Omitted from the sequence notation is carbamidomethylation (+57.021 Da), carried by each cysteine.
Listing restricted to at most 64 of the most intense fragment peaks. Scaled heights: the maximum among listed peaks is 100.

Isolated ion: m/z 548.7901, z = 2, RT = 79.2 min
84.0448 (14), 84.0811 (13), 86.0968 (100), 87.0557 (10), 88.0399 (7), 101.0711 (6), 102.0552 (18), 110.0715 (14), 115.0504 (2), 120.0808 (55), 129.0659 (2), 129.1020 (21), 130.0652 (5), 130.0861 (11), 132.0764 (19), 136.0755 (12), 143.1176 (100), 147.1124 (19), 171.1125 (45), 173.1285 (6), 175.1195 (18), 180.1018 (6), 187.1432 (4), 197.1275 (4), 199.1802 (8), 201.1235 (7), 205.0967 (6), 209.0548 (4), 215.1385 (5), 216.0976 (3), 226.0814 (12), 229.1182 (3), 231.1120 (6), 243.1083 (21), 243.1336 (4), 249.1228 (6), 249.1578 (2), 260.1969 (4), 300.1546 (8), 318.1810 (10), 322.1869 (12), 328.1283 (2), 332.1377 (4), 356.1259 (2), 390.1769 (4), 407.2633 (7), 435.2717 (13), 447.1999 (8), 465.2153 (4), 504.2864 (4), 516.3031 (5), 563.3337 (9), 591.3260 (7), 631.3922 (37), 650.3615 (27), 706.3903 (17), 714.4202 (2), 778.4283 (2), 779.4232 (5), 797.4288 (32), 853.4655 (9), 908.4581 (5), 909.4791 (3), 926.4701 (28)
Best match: GIEFSQLFR - 0.90
Modifications: none | Intensity explained: 58% | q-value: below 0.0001 | Precursor neutral mass: 1095.566 Da
Annotation:
84.0448	E-H2O immonium
86.0968	L/I immonium
101.0711	Q immonium
102.0552	E immonium
120.0808	F immonium
143.1176	a2
171.1125	b2
175.1195	y1
215.1385	internal IE-CO
216.0976	internal SQ
243.1336	internal IE
300.1546	b3
322.1869	y2
435.2717	y3
563.3337	y4
650.3615	y5
779.4232	y6-H2O
797.4288	y6
908.4581	y7-H2O
926.4701	y7
Likely co-fragmented peptide: FGLM[+15.9949]PVFLR (2+), giving b2 205.0967, b3 318.1810, b4 465.2153, y5 631.3922, y6 778.4283

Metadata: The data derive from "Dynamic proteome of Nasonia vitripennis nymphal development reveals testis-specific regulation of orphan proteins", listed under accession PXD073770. Source species: Nasonia vitripennis. Protein digestion was performed with trypsin. Data acquired on Q Exactive HF.